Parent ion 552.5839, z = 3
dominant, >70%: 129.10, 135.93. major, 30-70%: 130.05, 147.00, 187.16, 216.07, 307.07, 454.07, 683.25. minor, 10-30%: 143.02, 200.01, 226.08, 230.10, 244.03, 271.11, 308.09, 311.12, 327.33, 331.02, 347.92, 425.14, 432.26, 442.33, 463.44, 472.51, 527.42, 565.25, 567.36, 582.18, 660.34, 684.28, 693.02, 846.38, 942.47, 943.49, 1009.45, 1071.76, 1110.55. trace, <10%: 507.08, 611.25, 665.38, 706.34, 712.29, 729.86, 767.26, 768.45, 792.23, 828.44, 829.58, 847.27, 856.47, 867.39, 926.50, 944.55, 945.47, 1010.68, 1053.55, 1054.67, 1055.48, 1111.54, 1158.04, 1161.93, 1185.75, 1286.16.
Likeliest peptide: SQSDKTYYTQFC(cam)K
Posterior probability: 0.99
Modifications: carbamidomethylation on C12; Theoretical neutral mass: 1654.7297 Da; Explained intensity: 47%; Cleavages seen: 9 of 12; Protein: Choline transporter-like protein 2 (slc44a2, A0A8M2BD93); Protein's organism: Danio rerio; Precursor neutral mass: 1654.730 Da
Matched peaks:
y1: 147.00
y2: 307.07
y3: 454.07
y4: 582.18
y5: 683.25
y6: 846.38
y7: 1009.45
y8: 1110.55
b2: 216.07
y1-H2O: 129.10
y4-NH3: 565.25
b7-H2O: 792.23
y9-NH3++ or y9-H2O++: 611.25
imm Y: 135.93
y5 13C: 684.28
y6 13C: 847.27
y8 13C: 1111.54

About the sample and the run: Sample origin: Danio rerio. Digestion: trypsin. The instrument in this experiment was LTQ Orbitrap; ions were fragmented by HCD. Fragment masses are of low resolution, good to about 0.5 m/z.